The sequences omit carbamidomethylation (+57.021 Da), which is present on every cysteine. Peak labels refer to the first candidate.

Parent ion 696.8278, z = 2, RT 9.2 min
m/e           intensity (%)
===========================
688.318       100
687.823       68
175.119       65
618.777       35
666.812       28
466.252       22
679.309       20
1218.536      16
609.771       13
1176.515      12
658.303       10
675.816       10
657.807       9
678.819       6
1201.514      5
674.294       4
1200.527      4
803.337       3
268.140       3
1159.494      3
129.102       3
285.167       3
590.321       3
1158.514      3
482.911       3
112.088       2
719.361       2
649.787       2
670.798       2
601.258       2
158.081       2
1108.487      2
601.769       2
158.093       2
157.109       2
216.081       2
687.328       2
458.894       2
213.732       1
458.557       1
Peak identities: 175.119 y1 +R, 590.321 y4 +QMR, 719.361 y5 +E, 1108.487 y8 +EME, 285.167 b2 +QR, 674.294 b5 +EME, 803.337 b6 +E, 1218.536 b9 +QMR, 609.771 b9^2, 157.109 y1-H2O, 158.093 y1-NH3, 268.140 b2-NH3, 1200.527 b9-H2O, 1201.514 b9-NH3, 601.258 b9-NH3^2, 687.823 precursor-H2O^2, 688.318 precursor-NH3^2, 112.088 imm. R-NH3
Proposed peptides: {"QREMEEQMRR": "good, 90%"}
Modified residues: none; Formula: C53H93N21O19S2; Monoisotopic mass: 1391.6398 Da; Precursor error: +0.9 ppm; Share of listed intensity explained: 62%; Cleavages seen: 4 of 9; Protein match: Splicing factor, proline- and glutamine-rich (SFPQ, P23246); Protein's organism: Homo sapiens; Neutral mass: 1391.641 Da

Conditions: Sample source (organism): Homo sapiens. Digestion of the proteins employed trypsin. MS/MS on LTQ Orbitrap Elite, fragmentation by HCD.